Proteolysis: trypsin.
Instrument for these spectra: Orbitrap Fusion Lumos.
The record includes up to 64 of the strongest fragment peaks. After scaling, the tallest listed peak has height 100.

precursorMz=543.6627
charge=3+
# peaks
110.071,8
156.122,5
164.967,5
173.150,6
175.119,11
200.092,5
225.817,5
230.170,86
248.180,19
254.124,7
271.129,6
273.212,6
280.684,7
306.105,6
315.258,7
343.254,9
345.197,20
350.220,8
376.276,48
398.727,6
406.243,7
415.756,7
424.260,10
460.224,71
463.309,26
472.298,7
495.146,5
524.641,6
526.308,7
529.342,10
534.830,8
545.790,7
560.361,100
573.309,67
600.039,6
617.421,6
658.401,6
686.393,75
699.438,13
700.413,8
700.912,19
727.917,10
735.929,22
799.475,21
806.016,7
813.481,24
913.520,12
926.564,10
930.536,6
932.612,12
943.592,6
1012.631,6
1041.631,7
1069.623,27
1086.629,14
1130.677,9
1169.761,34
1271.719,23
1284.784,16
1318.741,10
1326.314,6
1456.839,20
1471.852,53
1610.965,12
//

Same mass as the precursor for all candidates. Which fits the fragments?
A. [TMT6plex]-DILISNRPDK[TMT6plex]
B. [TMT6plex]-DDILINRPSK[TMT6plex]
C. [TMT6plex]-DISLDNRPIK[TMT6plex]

Chosen: B ([TMT6plex]-DDILINRPSK[TMT6plex]). Matched b and y ions per candidate: 4 for A, 16 for B and 4 for C.

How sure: secure, 99%
Ions assigned: 230.170 -> tag ion, 280.684 -> y3++, 345.197 -> b1+, 350.220 -> y4-NH3++, 376.276 -> y1+, 415.756 -> y5++, 460.224 -> b2+, 463.309 -> y2+, 472.298 -> y6++, 526.308 -> b7-H2O++, 560.361 -> y3+, 573.309 -> b3+, 658.401 -> a4+, 686.393 -> b4+, 699.438 -> y4-NH3+, 799.475 -> b5+, 813.481 -> y5-NH3+, 913.520 -> b6+, 926.564 -> y6-NH3+, 943.592 -> y6+, 1041.631 -> a7+, 1069.623 -> b7+, 1169.761 -> y8+, 1284.784 -> y9+